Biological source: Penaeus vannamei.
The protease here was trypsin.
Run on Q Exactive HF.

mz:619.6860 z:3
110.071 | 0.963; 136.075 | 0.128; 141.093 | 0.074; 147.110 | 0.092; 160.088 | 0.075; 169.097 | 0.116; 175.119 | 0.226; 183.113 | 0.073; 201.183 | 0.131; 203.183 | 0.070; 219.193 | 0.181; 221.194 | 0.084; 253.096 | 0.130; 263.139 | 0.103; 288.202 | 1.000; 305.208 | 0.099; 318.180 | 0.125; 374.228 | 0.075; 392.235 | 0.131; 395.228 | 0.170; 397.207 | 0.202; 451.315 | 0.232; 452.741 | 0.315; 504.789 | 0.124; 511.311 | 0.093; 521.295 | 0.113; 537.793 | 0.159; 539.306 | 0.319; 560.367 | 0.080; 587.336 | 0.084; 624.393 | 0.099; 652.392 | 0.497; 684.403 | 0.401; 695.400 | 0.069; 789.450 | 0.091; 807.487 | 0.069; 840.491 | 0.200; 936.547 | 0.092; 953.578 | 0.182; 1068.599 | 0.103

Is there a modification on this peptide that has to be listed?
Yes, the peptide is modified: an iTRAQ 8-plex tag on the N-terminus and deamidation on N5.

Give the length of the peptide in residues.
The peptide is 14 residues long.

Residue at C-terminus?
That is arginine (R).

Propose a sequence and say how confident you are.
[+304.2054]-SFLHN[+0.9840]LGVPALDIR (0.99)

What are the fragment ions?
175.119 is y1, 288.202 is y2, 684.403 is y6, 392.235 is y7++, 840.491 is y8, 953.578 is y9, 1068.599 is y10, 539.306 is b2, 652.392 is b3, 789.450 is b4, 395.228 is b4++, 452.741 is b5++, 537.793 is b7++, 587.336 is b8++, 936.547 is y9-NH3, 521.295 is b2-H2O, 511.311 is a2, 624.393 is a3, 169.097 is int. PA, 397.207 is int. PALD, 110.071 is immonium H, 305.208 is intact tag

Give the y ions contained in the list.
y1, y2, y6, y7, y8, y9 and y10.